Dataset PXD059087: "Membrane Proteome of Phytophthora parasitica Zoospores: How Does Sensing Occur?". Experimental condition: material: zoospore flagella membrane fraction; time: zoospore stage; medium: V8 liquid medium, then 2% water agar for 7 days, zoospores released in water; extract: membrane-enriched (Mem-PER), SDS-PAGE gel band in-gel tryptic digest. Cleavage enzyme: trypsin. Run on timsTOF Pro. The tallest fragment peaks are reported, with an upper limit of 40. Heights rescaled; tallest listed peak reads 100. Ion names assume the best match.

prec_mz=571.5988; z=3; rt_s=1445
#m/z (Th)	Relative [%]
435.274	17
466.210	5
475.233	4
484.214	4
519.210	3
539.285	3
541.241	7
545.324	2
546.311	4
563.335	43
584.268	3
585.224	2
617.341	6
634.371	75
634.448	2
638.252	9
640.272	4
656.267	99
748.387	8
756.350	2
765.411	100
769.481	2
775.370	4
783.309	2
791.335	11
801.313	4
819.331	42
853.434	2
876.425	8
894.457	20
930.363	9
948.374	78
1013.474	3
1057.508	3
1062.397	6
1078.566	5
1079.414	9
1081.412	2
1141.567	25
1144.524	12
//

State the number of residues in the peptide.
Its length is 15 residues.

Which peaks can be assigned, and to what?
435.274 y3 | 466.210 b5-H2O | 484.214 b5 | 541.241 b6 | 545.324 y4-H2O | 546.311 y4-NH3 | 563.335 y4 | 617.341 y5-NH3 | 634.371 y5 | 638.252 b7-H2O | 656.267 b7 | 748.387 y6-NH3 | 765.411 y6 | 791.335 a8 | 801.313 b8-H2O | 819.331 b8 | 894.457 y7 | 930.363 b9-H2O | 948.374 b9 | 1079.414 b10

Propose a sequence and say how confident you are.
1. HTGSTGDYEMAQFIR - near certain, 99%

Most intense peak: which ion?
m/z: 765.411 | Ion: y6 | Description: the last 6 residues (MAQFIR), charge 1+

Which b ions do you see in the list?
b5, b6, b7, b8, b9 and b10.

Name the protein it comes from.
Peptidase M28 domain-containing protein (L914_07647, W2NGH7), residues 128 to 142; the same sequence is also encoded elsewhere (other genes: 3).

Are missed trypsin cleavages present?
No site was missed.